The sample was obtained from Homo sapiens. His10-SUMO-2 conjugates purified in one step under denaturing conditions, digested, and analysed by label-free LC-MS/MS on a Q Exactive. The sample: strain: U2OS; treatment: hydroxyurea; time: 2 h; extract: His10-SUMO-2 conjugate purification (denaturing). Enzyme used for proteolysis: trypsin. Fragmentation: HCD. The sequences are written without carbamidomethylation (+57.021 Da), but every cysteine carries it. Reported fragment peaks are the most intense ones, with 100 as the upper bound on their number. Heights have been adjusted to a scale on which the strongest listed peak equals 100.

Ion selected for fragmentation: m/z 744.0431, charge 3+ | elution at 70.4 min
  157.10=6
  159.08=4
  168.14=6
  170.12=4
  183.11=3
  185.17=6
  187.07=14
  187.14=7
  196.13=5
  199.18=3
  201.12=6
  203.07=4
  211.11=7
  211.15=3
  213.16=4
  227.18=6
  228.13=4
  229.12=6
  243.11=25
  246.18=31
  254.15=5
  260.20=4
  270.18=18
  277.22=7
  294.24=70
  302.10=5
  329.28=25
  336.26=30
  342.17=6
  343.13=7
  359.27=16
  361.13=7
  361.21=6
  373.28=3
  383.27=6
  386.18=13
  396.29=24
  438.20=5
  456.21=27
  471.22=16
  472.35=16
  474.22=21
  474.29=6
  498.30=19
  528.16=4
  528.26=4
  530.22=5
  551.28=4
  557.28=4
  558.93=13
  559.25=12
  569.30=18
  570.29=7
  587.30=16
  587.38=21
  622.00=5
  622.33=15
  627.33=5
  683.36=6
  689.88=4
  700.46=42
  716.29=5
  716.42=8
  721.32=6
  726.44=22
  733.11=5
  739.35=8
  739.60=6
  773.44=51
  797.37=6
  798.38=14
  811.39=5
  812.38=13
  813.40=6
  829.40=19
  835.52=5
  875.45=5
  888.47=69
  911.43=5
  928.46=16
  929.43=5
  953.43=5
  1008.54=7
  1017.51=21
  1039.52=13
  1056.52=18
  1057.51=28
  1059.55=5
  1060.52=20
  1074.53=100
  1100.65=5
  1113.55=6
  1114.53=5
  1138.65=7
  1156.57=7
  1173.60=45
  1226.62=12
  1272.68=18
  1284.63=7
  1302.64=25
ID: SDGTLINQVEVGEDGEDLLVK, probability 99%
Formula: C94H156N24O38
Mass error: +2.8 ppm
Matched intensity: 56%
Protein: Zinc finger protein 644 (ZNF644, Q9H582)
Residues: 214-234
Taxon: Homo sapiens
Neutral mass: 2229.107 Da
Residues whose order the peaks leave open: S1-D2, G3-T4, N7-Q8, V20-K21
Peak identities: 246.18 y2 | 359.27 y3 | 472.35 y4 | 587.38 y5 | 716.42 y6 | 773.44 y7 | 888.47 y8 | 1017.51 y9 | 1074.53 y10 | 1173.60 y11 | 1302.64 y12 | 203.07 b2 | 361.13 b4 | 474.22 b5 | 587.30 b6 | 829.40 b8 | 928.46 b9 | 1057.51 b10 | 1156.57 b11 | 1056.52 y10-H2O | 1284.63 y12-H2O | 813.40 y15-H2O^2 | 343.13 b4-H2O | 456.21 b5-H2O | 569.30 b6-H2O | 811.39 b8-H2O | 812.38 b8-NH3 | 1039.52 b10-H2O | 157.10 internal VG | 159.08 internal GT | 185.17 internal LV-CO | 187.07 internal GE | 199.18 internal LI-CO | 201.12 internal VE-CO | 211.11 internal VE-H2O | 213.16 internal LV | 227.18 internal LI | 228.13 internal IN | 229.12 internal VE | 243.11 internal NQ | 302.10 internal GED | 342.17 internal NQV | 471.22 internal NQVE